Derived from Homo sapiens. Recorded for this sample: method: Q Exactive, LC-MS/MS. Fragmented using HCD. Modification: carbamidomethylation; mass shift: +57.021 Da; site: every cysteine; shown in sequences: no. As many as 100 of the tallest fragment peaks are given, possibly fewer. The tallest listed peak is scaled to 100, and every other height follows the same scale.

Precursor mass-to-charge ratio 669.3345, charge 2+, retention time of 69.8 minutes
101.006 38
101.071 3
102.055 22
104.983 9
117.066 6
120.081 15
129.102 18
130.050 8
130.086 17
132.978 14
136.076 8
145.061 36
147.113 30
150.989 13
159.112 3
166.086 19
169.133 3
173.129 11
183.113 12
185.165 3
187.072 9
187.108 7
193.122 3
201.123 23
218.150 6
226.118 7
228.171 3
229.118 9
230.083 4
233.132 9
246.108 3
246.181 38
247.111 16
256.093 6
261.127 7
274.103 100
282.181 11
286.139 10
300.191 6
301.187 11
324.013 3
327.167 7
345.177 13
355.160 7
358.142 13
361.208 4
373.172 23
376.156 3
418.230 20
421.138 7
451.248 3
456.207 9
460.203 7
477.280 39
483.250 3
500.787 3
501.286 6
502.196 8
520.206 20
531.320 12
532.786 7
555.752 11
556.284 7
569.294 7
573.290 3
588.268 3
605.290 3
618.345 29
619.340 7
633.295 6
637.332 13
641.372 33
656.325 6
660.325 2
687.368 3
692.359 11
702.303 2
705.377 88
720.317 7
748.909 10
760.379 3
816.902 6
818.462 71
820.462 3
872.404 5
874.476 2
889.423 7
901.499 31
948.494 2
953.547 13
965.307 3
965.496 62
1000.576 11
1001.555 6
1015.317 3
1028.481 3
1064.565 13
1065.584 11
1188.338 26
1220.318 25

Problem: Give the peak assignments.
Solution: immonium E 102.055; a2 117.066; y1-H2O 129.102; y1-NH3 130.086; b2 145.061; y1 147.113; internal IS-CO 173.129; internal IS-H2O 183.113; internal GE 187.072; internal IS 201.123; y2-H2O 228.171; internal EV 229.118; internal M[Oxidation]I-CO 233.132; a3 246.108; y2 246.181; internal VM[Oxidation] 247.111; b3-H2O 256.093; internal M[Oxidation]I 261.127; b3 274.103; internal GEV 286.139; a4 345.177; b4-H2O 355.160; internal EVM[Oxidation]-H2O 358.142; y3 361.208; b4 373.172; internal EVM[Oxidation] 376.156; y4 418.230; b5-CH4SO 456.207; y9²⁺ 483.250; y10-CH4SO²⁺ 500.787; b5-H2O 502.196; b5 520.206; y10²⁺ 532.786; b6-CH4SO 569.294; y6 618.345; b6 633.295; precursor-CH4SO²⁺ 637.332; b7-CH4SO 656.325; precursor-H2O²⁺ 660.325; y7-H2O 687.368; y7 705.377; b7 720.317; y8 818.462; y9-CH4SO 901.499; y9 965.496; y10 1064.565

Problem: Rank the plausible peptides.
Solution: SGEVM[Oxidation]ISSLGDVK
Certainty: very strong, 99%

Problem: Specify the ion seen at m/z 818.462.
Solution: m/z 818.462 corresponds to y8, i.e. the last 8 residues (ISSLGDVK), charge 1+.

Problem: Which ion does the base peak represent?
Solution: At m/z 274.103: b3, corresponding to the first 3 residues (SGE), charge 1+.

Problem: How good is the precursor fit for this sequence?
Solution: The mass error is 0.0 ppm, as the calculated m/z is 669.3345.

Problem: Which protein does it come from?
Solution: Methanethiol oxidase (SELENBP1, Q13228), residues 144 to 156.